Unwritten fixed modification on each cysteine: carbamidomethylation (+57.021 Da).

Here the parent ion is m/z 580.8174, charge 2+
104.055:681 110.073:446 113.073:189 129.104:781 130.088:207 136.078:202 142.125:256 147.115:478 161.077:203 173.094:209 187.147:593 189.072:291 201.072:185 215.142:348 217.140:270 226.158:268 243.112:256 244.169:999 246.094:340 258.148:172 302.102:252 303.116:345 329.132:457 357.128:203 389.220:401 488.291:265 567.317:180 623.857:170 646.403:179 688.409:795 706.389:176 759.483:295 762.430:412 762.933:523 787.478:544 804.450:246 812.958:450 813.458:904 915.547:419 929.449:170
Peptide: MNGAVSLVNQK (prob. 0.99)
Modified residues: none
Molecular formula: C48H85N15O16S
Monoisotopic mass: 1159.6019 Da
Backbone bonds with an ion: 7 of 10
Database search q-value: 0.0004
Source protein: Probable cell division protein WhiA (whiA, A0A2R7ZY59)
Residues: 31-41
Organism: Carnobacterium divergens
Observed mass: 1159.620 Da
Annotated peaks: y1 at 147.115 | y3 at 389.220 | y4 at 488.291 | y6 at 688.409 | y7 at 787.478 | y9 at 915.547 | b2 at 246.094 | b3 at 303.116 | y1-H2O at 129.104 | y1-NH3 at 130.088 | y2-NH3 at 258.148 | b4-NH3 at 357.128 | internal NGA at 243.112 | M immonium at 104.055

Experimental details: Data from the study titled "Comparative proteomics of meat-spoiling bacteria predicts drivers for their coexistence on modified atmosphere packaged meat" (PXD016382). The proteins were cleaved with trypsin. Fragmentation was carried out by HCD, with Q Exactive HF-X as the instrument.